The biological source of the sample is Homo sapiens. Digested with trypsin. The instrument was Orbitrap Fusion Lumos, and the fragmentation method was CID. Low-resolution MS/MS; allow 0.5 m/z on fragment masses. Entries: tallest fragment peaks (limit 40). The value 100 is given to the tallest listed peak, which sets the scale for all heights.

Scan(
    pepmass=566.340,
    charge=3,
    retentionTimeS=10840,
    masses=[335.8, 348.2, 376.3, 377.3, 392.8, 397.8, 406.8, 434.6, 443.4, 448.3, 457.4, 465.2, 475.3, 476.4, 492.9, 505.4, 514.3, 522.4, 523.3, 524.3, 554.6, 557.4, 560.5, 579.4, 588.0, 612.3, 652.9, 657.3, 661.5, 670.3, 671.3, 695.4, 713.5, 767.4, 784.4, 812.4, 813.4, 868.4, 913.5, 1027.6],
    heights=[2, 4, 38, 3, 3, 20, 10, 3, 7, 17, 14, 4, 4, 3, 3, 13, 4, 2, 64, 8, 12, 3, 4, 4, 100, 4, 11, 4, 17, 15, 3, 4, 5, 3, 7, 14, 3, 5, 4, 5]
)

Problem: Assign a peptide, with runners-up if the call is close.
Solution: [+229.1629]-PATLTVTNFFK[+229.1629], probability 0.99

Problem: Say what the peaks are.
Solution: 376.3: y1, 523.3: y2, 670.3: y3, 335.8: y3 2+, 784.4: y4, 392.8: y4 2+, 443.4: y5 2+, 492.9: y6 2+, 612.3: b4, 713.5: b5, 812.4: b6, 406.8: b6 2+, 913.5: b7, 457.4: b7 2+, 1027.6: b8, 514.3: b8 2+, 588.0: b9 2+, 661.5: b10 2+, 767.4: y4-NH3, 868.4: y5-NH3, 695.4: b5-H2O, 348.2: b5-H2O 2+, 397.8: b6-H2O 2+, 448.3: b7-H2O 2+, 505.4: b8-H2O 2+ or y2-H2O, 377.3: y1 isotope, 524.3: y2 isotope, 671.3: y3 isotope, 813.4: b6 isotope

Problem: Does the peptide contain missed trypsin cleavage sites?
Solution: Zero.

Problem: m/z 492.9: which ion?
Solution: Peak m/z 492.9 -> y6 2+: the last 6 residues (VTNFFK), charge 2+.

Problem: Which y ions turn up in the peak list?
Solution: y1, y2, y3, y4, y5 and y6.